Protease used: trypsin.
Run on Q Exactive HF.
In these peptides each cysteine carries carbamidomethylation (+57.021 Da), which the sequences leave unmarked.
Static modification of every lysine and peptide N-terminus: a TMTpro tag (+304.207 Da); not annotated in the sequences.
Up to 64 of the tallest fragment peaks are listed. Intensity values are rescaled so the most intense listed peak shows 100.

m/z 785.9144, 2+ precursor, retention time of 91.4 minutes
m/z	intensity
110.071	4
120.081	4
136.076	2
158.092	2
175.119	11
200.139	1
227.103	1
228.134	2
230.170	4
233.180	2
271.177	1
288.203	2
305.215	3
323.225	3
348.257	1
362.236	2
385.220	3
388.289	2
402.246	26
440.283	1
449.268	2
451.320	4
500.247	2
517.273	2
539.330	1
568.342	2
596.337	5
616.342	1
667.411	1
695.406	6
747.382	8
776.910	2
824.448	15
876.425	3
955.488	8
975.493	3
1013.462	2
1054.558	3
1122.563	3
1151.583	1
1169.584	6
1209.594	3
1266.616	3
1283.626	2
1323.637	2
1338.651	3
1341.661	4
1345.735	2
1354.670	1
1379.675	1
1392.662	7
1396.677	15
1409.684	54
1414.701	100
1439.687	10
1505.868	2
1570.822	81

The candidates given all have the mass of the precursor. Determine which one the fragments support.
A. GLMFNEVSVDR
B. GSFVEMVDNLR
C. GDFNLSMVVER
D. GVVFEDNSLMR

B

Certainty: 0.99
Interpreted peaks: 120.081 -> F immonium | 158.092 -> y1-NH3 | 175.119 -> y1 | 271.177 -> y2-NH3 | 288.203 -> y2 | 305.215 -> whole tag | 362.236 -> b1 | 385.220 -> y3-NH3 | 402.246 -> y3 | 449.268 -> b2 | 500.247 -> y4-NH3 | 517.273 -> y4 | 568.342 -> a3 | 596.337 -> b3 | 616.342 -> y5 | 667.411 -> a4 | 695.406 -> b4 | 747.382 -> y6 | 776.910 -> precursor-H2O++ | 824.448 -> b5 | 876.425 -> y7 | 955.488 -> b6 | 975.493 -> y8 | 1054.558 -> b7 | 1122.563 -> y9 | 1151.583 -> b8-H2O | 1169.584 -> b8 | 1209.594 -> y10 | 1283.626 -> b9 | 1379.675 -> b10-NH3 | 1570.822 -> precursor